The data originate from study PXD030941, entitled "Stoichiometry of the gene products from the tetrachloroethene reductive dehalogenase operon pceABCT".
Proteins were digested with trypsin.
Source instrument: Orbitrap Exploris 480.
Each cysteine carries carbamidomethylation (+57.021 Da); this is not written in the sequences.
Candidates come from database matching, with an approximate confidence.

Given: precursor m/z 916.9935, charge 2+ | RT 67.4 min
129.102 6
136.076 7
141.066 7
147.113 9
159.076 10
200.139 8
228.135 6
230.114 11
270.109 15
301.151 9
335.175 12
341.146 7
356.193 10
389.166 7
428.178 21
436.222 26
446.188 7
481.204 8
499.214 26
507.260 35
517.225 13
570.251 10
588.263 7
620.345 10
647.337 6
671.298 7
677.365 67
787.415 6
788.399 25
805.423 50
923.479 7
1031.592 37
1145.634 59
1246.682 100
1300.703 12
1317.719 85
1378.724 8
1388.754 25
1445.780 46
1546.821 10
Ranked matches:
* NLQVIDNIYIANSDLK, 0.90
PTMs: none | Error: +2.4 ppm | Share of listed intensity explained: 8% | Backbone bonds with an ion: 6 of 15 | Precursor neutral mass: 1831.972 Da | Residues the ladder does not order: N1-L2, I5-I8, Y9-I10, A11-L15
Peaks accounted for:
129.102 6 y1-H2O+
136.076 7 Y immonium
141.066 7 ?
147.113 9 y1+
159.076 10 ?
200.139 8 a2+
228.135 6 b2+
230.114 11 ?
270.109 15 ?
301.151 9 ?
335.175 12 ?
341.146 7 ?
356.193 10 b3+
389.166 7 ?
428.178 21 ?
436.222 26 ?
446.188 7 ?
481.204 8 ?
499.214 26 ?
507.260 35 ?
517.225 13 ?
570.251 10 ?
588.263 7 ?
620.345 10 ?
647.337 6 y6+
671.298 7 ?
677.365 67 ?
787.415 6 ?
788.399 25 ?
805.423 50 ?
923.479 7 y8+
1031.592 37 ?
1145.634 59 ?
1246.682 100 ?
1300.703 12 ?
1317.719 85 ?
1378.724 8 y12+
1388.754 25 ?
1445.780 46 ?
1546.821 10 ?
Likely co-fragmented peptide: ASETGAATNIIQGLATGMK/2 at m/z 917.47, with 159.076 b2+ | 335.175 y3+ | 389.166 b4+ | 436.222 y4+ | 446.188 b5+ | 507.260 y5+ | 517.225 b6+ | 588.263 b7+ | 620.345 y6+ | 677.365 y7+ | 805.423 y8+ | 1031.592 y10+ | 1145.634 y11+ | 1246.682 y12+ | 1317.719 y13+ | 1388.754 y14+ | 1445.780 y15+ | 1546.821 y16+